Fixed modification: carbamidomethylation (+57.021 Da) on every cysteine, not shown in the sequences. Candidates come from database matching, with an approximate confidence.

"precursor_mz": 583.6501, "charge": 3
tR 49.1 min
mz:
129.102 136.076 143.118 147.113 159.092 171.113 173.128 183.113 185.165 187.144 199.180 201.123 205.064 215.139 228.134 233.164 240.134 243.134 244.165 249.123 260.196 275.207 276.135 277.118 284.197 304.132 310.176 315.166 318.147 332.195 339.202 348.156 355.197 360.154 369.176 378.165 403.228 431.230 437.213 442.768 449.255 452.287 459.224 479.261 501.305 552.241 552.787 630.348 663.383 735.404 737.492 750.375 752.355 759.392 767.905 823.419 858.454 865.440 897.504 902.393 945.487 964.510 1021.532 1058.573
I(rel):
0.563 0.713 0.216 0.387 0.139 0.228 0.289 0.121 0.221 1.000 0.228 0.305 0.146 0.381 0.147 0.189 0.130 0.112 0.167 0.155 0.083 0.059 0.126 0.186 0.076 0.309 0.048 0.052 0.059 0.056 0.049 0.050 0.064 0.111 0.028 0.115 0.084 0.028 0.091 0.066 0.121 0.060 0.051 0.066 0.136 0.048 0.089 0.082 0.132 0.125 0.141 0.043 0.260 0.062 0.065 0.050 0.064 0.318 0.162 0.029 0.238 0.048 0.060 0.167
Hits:
1. TIFETVISVEEPEKK [99%]
Elemental formula: C79H129N17O27 | Monoisotopic mass: 1747.9244 Da | Precursor error: +2.3 ppm | Bond coverage: 9 of 14
Explained peaks: 129.102 is y1-H2O; 147.113 is y1; 187.144 is a2; 215.139 is b2; 275.207 is y2; 355.197 is internal-PEK; 360.154 is internal-FET-H2O; 378.165 is internal-FET; 501.305 is y4; 630.348 is y5; 759.392 is y6; 767.905 is y13^2; 858.454 is y7; 945.487 is y8; 1058.573 is y9

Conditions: The digest was prepared with trypsin. What were the spectra measured on? Q Exactive HF.